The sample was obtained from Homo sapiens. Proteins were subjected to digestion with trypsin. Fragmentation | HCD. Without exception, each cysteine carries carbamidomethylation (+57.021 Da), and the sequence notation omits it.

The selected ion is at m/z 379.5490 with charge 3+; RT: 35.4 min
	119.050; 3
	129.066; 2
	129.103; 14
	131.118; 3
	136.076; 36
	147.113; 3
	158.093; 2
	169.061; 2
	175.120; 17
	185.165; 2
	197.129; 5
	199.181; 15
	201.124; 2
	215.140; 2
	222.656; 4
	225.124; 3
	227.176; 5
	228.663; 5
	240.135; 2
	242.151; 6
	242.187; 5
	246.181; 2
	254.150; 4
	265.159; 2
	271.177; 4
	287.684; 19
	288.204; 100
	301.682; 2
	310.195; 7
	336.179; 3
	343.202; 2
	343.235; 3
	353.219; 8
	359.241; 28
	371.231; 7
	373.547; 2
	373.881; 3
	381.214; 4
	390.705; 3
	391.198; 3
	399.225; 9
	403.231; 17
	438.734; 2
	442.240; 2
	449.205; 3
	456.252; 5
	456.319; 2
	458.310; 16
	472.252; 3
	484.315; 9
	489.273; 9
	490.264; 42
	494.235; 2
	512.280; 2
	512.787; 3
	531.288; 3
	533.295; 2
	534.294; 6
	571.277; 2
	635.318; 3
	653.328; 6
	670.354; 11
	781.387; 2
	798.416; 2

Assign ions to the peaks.
175.12 y1 | 288.20 y2 | 403.23 y3 | 490.26 y4 | 653.33 y5 | 512.28 y8^2+ | 242.19 b2 | 371.23 b3 | 484.32 b4 | 158.09 y1-NH3 | 271.18 y2-NH3 | 472.25 y4-H2O | 635.32 y5-H2O | 353.22 b3-H2O | 343.24 a3 | 456.32 a4 | 373.55 p-H2O^3+ | 534.29 internal-KEIY | 136.08 Y immonium | 373.88 p-H2O^3+ M+1 | 512.79 y8^2+ M+1

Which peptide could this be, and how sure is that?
{"LKEIYSDLR": 0.99}